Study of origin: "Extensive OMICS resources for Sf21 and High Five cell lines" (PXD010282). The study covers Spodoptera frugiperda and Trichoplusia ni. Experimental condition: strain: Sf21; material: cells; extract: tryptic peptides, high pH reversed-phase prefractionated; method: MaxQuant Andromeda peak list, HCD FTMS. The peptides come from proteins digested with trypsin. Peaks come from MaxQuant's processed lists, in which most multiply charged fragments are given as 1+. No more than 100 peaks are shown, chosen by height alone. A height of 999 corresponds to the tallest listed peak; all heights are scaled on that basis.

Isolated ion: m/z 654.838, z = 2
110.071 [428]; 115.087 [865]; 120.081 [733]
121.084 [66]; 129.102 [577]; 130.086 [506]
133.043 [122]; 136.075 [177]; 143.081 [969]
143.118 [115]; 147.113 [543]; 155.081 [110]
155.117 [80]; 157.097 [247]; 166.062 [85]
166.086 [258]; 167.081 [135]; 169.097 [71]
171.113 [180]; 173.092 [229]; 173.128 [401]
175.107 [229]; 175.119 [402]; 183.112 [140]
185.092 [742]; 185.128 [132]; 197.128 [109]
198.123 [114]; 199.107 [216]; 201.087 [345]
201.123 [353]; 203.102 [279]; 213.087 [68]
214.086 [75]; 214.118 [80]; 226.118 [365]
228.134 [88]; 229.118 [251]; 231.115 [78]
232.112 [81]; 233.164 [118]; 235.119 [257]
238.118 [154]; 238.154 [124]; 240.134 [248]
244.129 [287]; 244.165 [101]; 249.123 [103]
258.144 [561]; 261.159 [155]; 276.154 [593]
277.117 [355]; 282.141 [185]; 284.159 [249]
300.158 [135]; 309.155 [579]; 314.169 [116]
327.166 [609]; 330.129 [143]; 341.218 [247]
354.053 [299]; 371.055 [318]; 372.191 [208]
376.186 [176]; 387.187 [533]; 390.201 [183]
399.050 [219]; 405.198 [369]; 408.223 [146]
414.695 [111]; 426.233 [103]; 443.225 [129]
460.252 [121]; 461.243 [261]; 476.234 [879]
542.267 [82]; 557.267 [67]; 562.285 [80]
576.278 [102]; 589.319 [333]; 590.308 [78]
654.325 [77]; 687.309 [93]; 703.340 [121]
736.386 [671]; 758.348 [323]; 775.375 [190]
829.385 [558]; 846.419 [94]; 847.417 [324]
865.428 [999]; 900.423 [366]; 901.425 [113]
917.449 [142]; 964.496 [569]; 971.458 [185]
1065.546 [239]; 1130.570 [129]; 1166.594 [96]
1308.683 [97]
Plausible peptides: {"AATTVEFLAEEK": "99%"}
Mods: none | Elemental formula: C58H93N13O21 | Calculated monoisotopic mass: 1307.6609 Da | Bond coverage: 10 of 11 | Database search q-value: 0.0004 | Residues the ladder does not order: none
Peak annotations:
y7	865.428
b2	143.081
y4	476.234
a2	115.087
TT-H2O internal	185.092
immonium F	120.081
y6	736.386
b4-H2O	327.166
y2	276.154
y1-H2O	129.102
y8	964.496
y2-H2O	258.144
y1	147.113
y3-H2O	387.187
y1-NH3	130.086
TV-CO internal	173.128
y3	405.198
b3-H2O	226.118
EF internal	277.117
TV internal	201.123
AE internal	201.087
y5	589.319
y7-H2O	847.417
b3	244.129
TT internal	203.102
VE internal	229.118
y9	1065.546
AT internal	173.092
TT-CO internal	175.107
EFL-H2O internal	372.191
EFL internal	390.201
VEF internal	376.186
FL internal	261.159
AEE internal	330.129
TV-H2O internal	183.112
LA internal	185.128
FL-CO internal	233.164
LAE internal	314.169
AT-H2O internal	155.081
EF-CO internal	249.123
b5-H2O	426.233
y10	1166.594
immonium F 13C	121.084